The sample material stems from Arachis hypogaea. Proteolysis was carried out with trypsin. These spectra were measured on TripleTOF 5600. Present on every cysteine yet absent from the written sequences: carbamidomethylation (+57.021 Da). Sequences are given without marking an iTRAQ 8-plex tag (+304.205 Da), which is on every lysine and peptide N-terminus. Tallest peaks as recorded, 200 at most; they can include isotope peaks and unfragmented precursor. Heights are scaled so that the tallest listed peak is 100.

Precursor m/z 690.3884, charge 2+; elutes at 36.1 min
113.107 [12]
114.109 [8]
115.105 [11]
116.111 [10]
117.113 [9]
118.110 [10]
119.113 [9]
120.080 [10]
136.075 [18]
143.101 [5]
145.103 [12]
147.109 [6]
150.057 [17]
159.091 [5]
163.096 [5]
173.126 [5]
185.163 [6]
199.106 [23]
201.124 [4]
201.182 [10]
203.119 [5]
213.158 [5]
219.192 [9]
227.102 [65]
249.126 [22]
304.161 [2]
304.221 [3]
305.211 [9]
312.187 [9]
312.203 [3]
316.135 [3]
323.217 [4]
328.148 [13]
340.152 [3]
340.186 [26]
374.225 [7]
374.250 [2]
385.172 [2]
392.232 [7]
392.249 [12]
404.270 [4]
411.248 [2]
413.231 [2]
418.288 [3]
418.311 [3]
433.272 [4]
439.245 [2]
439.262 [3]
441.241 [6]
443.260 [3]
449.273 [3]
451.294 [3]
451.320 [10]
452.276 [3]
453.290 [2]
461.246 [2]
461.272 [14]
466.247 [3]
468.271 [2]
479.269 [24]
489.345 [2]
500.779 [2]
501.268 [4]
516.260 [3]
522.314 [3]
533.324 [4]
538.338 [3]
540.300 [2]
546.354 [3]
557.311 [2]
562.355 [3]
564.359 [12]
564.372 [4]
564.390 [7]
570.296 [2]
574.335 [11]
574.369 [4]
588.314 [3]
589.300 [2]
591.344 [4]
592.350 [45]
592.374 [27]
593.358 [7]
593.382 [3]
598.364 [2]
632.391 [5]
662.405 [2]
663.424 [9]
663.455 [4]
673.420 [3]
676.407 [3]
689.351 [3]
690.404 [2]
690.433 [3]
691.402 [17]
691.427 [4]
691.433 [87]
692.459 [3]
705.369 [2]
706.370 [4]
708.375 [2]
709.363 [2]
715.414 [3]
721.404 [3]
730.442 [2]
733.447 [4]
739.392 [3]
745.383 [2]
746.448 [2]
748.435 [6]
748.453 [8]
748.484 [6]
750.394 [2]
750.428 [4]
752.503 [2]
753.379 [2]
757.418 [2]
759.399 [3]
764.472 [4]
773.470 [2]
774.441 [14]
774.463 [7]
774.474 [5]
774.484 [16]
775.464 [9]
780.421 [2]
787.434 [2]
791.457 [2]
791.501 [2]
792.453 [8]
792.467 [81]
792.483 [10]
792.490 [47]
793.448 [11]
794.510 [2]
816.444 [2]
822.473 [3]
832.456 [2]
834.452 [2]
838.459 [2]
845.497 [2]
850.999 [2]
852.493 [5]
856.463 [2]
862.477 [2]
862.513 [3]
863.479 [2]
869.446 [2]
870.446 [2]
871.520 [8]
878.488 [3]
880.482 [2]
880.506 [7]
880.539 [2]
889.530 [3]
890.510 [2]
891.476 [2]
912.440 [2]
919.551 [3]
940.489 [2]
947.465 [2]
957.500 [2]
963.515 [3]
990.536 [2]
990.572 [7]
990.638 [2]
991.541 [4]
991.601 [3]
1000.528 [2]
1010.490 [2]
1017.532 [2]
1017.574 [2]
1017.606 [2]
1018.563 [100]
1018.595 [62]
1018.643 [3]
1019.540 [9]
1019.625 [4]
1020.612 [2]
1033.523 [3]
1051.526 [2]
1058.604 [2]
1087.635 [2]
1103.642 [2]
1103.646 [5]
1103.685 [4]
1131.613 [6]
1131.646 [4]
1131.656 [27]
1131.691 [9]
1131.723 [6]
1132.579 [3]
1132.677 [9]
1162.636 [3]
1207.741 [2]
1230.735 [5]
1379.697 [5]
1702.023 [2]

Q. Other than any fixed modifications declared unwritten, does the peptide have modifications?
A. No, none to report.

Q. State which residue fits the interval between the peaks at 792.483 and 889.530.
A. The gap equals 97.047 and corresponds to proline (P), which has a residue mass of 97.053.

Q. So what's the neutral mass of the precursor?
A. 1378.762 Da, found by subtracting 1.00728 from the m/z and multiplying the difference by 2.

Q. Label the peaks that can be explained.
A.
150.057	y1
249.126	y2
588.314	y5
392.249	b1
479.269	b2
592.350	b3
792.483	b5
889.530	b6
1018.563	b7
1131.656	b8
1230.735	b9
570.296	y5-H2O
461.272	b2-H2O
673.420	b4-H2O
774.463	b5-H2O
871.520	b6-H2O
564.372	a3
990.572	a7
328.148	internal-TPE
340.186	internal-PEI
305.211	tag ion
113.107	tag reporter
114.109	tag reporter
115.105	tag reporter
116.111	tag reporter
117.113	tag reporter
118.110	tag reporter
119.113	tag reporter
593.358	b3 iso1

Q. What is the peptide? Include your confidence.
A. SSLVTPEIVM, high

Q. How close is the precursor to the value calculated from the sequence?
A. The m/z should be 690.3915 in theory, so the error is -4.5 ppm.

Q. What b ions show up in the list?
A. b1, b2, b3, b5, b6, b7, b8 and b9.

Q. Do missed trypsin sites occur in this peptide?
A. None were missed.

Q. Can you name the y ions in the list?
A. y1, y2 and y5.